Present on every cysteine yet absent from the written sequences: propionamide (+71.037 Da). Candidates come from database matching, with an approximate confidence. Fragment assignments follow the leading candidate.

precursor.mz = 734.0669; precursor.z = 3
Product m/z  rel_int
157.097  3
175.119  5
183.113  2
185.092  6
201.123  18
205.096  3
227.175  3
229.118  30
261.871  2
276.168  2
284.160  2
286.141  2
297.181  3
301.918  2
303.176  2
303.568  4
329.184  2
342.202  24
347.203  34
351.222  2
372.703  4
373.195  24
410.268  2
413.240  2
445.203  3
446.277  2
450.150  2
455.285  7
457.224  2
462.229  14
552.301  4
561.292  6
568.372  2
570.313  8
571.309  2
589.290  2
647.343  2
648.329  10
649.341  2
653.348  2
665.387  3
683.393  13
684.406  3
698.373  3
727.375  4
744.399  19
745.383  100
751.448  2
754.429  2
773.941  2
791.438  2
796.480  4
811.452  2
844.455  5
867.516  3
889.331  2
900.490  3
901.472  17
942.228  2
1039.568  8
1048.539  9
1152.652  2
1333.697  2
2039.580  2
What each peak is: 175.119: y1+ +R, 347.203: y3+ +TA, 462.229: y4+ +N[+0.9840], 561.292: y5+ +V, 648.329: y6+ +S, 745.383: y7+ +P, 373.195: y7++, 844.455: y8+ +V, 901.472: y9+ +G, 1048.539: y10+ +F, 229.118: b2+ +DL, 342.202: b3+ +L, 455.285: b4+ +L, 570.313: b5+ +D, 683.393: b6+ +L, 796.480: b7+ +I, 867.516: b8+ +A, 1039.568: b10+ +DG, 1152.652: b11+ +L, 445.203: y4-NH3+, 727.375: y7-H2O+, 552.301: b5-H2O+, 665.387: b6-H2O+, 201.123: a2+, 157.097: internal-GV, 185.092: internal-PS, 205.096: internal-FG, 227.175: internal-LL, 284.160: internal-VPS, 286.141: internal-DGL, 413.240: internal-DLIA
Match: DLLLDLIADGLFGVPSVN[+0.9840]TAR 0.99
Modifications: deamidation on N18; Molecular formula: C99H162N24O32; Calculated mass: 2199.1787 Da; Matched intensity: 81%; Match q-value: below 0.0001; Taxon: Bos taurus; Neutral mass: 2199.179 Da

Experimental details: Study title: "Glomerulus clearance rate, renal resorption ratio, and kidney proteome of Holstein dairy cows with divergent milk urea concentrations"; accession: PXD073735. The biological material was derived from Bos taurus. Sample details: strain: German Holstein; material: kidney cortex and medulla; medium: total mixed ration, 15% crude protein. Proteolytic enzyme: trypsin. The experiment used Q Exactive HF as its mass spectrometer.